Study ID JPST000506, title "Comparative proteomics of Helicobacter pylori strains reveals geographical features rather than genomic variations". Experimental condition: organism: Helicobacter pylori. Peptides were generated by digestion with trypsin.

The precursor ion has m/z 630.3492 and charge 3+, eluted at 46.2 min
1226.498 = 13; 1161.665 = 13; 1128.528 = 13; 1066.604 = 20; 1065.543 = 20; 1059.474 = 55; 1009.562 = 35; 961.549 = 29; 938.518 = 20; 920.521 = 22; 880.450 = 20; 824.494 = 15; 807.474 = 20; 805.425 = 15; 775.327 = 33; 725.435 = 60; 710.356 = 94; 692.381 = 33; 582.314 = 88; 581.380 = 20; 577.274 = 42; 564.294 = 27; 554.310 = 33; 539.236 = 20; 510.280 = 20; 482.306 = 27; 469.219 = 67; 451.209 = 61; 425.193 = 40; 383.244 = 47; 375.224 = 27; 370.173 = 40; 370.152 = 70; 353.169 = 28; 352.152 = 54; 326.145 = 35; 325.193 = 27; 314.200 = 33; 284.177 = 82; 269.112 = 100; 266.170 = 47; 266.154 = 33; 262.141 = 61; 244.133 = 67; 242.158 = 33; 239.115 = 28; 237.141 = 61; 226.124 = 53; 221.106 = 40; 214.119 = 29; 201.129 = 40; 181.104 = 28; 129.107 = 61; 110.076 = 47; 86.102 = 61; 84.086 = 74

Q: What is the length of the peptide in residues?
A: It contains 19 residues.

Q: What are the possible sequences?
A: MHTVLQIGAGGVGSVVVHK
Match confidence: 98%

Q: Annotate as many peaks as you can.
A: {"b2": 269.112, "b6": 710.356, "b5": 582.314, "y2": 284.177, "b3": 370.152, "int(VGS)": 244.133, "b4": 469.219, "b4-H2O": 451.209, "y7": 725.435, "b3-H2O": 352.152, "y3": 383.244, "int(HT-H2O)": 221.106, "y11": 1009.562, "a5": 554.310, "b6-H2O": 692.381, "int(GGV)": 214.119, "int(HT)": 239.115, "y4": 482.306, "b5-H2O": 564.294, "y10-H2O": 920.521, "y5": 581.380, "y8-NH3": 807.474, "y10": 938.518, "b8": 880.450, "b11": 1065.543, "y12": 1066.604, "b7-H2O": 805.425, "y8": 824.494, "y13-H2O": 1161.665}

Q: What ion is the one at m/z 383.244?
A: The ion at m/z 383.244 is y3, corresponding to the last 3 residues (VHK), charge 1+.

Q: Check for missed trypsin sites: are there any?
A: Zero.

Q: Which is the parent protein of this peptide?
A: Saccharopine dehydrogenase family protein (HG562_07480, A0AAE7PD45, Helicobacter pylori), residues 1 to 19 (not unique: other genes encoding it, 8).

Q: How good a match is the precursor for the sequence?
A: Expected m/z 630.3524; deviation -5.0 ppm.